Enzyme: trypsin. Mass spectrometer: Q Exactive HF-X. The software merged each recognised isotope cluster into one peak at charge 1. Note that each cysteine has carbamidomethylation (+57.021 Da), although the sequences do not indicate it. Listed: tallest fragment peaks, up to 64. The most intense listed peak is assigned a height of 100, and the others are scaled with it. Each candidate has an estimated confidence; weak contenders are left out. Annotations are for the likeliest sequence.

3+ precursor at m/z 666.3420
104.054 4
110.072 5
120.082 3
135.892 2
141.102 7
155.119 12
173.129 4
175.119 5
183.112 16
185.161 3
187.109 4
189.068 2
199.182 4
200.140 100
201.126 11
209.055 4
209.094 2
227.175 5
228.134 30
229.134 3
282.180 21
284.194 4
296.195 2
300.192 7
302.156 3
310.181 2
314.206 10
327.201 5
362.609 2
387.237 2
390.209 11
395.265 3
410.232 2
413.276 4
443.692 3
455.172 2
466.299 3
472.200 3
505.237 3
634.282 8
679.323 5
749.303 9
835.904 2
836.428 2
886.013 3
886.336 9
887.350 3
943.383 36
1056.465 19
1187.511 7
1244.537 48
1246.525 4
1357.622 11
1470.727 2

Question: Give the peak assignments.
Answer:
y1: 175.119
y3: 390.209
y4: 505.237
y5: 634.282
y6: 749.303
y7^2: 443.692
y8: 943.383
y8^2: 472.200
y9: 1056.465
y10: 1187.511
y11: 1244.537
y12: 1357.622
y12^2: 679.323
y13: 1470.727
y15^2: 835.904
b2: 228.134
b3: 327.201
b3-17: 310.181
a2: 200.140
internal-VS: 187.109
internal-GM: 189.068
internal-LL-28: 199.182
internal-LL: 227.175
internal-IVS-18: 282.180
internal-SLL-18: 296.195
internal-IVS: 300.192
internal-LGM: 302.156
internal-SLL: 314.206
internal-IVSL: 413.276
M immonium: 104.054
H immonium: 110.072

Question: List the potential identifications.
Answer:
1. NIVSLLLGMLGHDEDNTR 99%

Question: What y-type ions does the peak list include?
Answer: y1, y3, y4, y5, y6, y7, y8, y9, y10, y11, y12, y13 and y15.

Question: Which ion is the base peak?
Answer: m/z 200.140 is labelled a2, which refers to the first 2 residues (NI), charge 1+, minus CO.